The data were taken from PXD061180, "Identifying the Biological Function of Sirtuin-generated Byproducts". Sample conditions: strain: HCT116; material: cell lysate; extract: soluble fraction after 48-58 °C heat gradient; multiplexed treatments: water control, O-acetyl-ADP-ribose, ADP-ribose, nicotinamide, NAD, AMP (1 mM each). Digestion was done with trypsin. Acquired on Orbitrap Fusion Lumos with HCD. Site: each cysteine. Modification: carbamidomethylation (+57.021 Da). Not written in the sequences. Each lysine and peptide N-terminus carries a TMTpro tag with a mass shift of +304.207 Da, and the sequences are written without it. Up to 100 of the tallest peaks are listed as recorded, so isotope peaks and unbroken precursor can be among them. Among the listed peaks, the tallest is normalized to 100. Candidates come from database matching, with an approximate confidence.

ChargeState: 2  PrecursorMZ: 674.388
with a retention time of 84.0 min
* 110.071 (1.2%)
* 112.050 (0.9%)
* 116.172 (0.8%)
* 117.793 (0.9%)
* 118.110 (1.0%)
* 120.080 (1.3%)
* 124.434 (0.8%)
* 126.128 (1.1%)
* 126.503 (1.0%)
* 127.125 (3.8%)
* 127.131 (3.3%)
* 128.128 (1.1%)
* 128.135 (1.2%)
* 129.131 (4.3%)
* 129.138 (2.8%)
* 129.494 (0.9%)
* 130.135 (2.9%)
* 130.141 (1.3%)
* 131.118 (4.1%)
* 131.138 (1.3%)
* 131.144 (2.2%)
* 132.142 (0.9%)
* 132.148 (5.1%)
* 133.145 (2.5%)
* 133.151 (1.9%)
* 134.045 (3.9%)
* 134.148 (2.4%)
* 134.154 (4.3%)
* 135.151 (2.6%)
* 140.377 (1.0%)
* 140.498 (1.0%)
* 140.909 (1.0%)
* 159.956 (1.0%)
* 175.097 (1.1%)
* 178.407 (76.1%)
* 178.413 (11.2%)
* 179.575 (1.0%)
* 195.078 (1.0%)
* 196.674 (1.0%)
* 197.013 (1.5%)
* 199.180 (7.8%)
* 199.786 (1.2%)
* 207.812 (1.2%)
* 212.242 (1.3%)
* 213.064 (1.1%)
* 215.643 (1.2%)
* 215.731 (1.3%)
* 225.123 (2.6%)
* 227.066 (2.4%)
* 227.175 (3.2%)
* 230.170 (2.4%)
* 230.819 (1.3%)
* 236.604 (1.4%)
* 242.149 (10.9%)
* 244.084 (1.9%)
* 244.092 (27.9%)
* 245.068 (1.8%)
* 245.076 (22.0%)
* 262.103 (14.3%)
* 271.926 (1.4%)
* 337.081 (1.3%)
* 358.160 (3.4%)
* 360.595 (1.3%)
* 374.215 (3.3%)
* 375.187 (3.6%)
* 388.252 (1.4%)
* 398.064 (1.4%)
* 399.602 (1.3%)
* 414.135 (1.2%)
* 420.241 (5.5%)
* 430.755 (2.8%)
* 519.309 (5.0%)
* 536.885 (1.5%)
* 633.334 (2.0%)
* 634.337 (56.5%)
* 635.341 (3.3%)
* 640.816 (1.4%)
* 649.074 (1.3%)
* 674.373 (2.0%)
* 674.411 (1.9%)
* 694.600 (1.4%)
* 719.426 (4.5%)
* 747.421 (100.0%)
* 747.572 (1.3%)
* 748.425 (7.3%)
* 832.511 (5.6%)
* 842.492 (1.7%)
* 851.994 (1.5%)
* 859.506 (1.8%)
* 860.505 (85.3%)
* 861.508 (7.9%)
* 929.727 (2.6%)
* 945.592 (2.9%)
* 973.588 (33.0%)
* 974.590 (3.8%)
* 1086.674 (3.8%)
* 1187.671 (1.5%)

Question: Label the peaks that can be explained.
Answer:
  262.103 y(2) +QD
  375.187 y(3) +L
  420.241 b(1) +D
  519.309 b(2) +V
  634.337 b(3) +D
  747.421 b(4) +I
  860.505 b(5) +I
  973.588 b(6) +L
  1086.674 b(7) +L
  244.092 y(2)-H2O
  245.076 y(2)-NH3
  358.160 y(3)-NH3
  842.492 b(5)-H2O
  719.426 a(4)
  832.511 a(5)
  945.592 a(6)
  199.180 II-CO internal
  227.175 II internal
  242.149 LQ internal
  126.128 tag reporter
  127.125 tag reporter
  127.131 tag reporter
  128.128 tag reporter
  128.135 tag reporter
  129.131 tag reporter
  129.138 tag reporter
  130.135 tag reporter
  130.141 tag reporter
  131.138 tag reporter
  131.144 tag reporter
  132.142 tag reporter
  132.148 tag reporter
  133.145 tag reporter
  133.151 tag reporter
  134.148 tag reporter
  134.154 tag reporter
  135.151 tag reporter
  635.341 b(3) isotope
  748.425 b(4) isotope
  861.508 b(5) isotope
  974.590 b(6) isotope

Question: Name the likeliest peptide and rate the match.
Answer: DVDIILLQD (prob. 99%)

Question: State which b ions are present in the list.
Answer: b1, b2, b3, b4, b5, b6 and b7.

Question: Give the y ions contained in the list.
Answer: y2 and y3.

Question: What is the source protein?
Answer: Costars family protein ABRACL (ABRACL, Q9P1F3), residues 73 to 81.